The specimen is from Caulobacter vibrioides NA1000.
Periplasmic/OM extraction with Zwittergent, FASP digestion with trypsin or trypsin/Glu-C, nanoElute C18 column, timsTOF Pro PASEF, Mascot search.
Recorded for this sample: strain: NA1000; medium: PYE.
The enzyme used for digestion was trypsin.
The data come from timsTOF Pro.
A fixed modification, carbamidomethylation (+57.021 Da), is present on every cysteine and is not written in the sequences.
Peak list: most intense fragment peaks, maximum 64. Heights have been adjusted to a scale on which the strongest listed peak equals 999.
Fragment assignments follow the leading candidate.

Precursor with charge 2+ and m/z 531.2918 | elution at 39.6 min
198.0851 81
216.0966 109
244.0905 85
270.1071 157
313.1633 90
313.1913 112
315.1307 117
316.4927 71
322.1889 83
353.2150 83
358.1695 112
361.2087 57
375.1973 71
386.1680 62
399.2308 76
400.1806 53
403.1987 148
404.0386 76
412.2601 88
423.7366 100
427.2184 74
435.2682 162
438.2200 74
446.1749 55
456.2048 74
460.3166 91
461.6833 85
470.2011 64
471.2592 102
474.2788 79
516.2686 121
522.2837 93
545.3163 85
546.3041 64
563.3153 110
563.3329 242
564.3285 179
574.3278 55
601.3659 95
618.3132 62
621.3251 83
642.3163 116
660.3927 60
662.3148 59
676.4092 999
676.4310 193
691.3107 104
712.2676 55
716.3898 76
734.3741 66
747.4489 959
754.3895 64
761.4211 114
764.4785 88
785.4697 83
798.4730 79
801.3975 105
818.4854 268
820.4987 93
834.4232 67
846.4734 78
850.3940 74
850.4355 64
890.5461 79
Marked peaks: {"y2+ +FR": 322.1889, "y3+ +L": 435.2682, "y4+ +Q": 563.3329, "y5+ +L": 676.4092, "y6+ +A": 747.4489, "y7+ +A": 818.4854, "b3+ +GDA": 244.0905, "b4+ +A": 315.1307, "b5+ +A": 386.1680, "y4-H2O+": 545.3163, "y4-NH3+": 546.3041, "a3+": 216.0966, "a5+": 358.1695, "prec-H2O++": 522.2837}
Sequences that fit:
- GDAAALQLFR [99%]
Mods: none
Elemental formula: C47H76N14O14
Calculated monoisotopic mass: 1060.5665 Da
Intensity explained: 44%
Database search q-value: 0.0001
Source protein: Patatin family phospholipase domain protein (CCNA_02996, A0A0H3CAH3)
Location: 208-217
Observed mass: 1060.569 Da